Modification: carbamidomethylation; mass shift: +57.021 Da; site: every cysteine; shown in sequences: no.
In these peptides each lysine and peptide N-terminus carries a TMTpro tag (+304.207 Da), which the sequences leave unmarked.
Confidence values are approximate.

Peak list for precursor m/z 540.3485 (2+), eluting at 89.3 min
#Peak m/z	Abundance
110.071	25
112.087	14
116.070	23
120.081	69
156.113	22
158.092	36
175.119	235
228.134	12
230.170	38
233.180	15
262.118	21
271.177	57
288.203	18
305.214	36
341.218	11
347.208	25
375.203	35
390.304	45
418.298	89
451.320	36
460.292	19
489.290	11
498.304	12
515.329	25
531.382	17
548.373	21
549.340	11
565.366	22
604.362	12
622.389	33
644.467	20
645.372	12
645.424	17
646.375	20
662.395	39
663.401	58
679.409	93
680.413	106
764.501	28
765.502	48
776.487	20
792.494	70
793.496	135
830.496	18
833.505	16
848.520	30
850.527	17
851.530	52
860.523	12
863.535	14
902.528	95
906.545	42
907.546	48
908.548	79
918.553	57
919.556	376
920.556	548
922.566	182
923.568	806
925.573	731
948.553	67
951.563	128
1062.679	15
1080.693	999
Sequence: IFGGLIR 0.90
Modifications: only the fixed ones; Calculated mass: 1078.6824 Da; Mass error: +0.1 ppm; Intensity explained: 15%; Bonds covered: 6 of 6; Order not fixed by the main ion series: none
Matched peaks:
| m/z | ion |
|---|---|
| 112.087 | immonium R-NH3 |
| 120.081 | immonium F |
| 158.092 | y1-NH3 |
| 175.119 | y1 |
| 271.177 | y2-NH3 |
| 288.203 | y2 |
| 305.214 | tag ion |
| 390.304 | a1 |
| 418.298 | b1 |
| 498.304 | y5-NH3 |
| 515.329 | y5 |
| 565.366 | b2 |
| 622.389 | b3 |
| 645.372 | y6-NH3 |
| 662.395 | y6 |
| 679.409 | b4 |
| 764.501 | a5 |
| 792.494 | b5 |

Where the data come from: Sample source (organism): Rattus norvegicus. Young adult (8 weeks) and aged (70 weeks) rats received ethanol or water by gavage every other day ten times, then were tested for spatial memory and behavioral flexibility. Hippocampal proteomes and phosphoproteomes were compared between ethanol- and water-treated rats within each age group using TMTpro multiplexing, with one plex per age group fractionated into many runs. The sample: material: hippocampus; time: young adult (8 weeks old at start); tmt mix: ethanol gavage and water gavage rats; fraction: 1. The digesting enzyme was trypsin. Instrument | Q Exactive HF.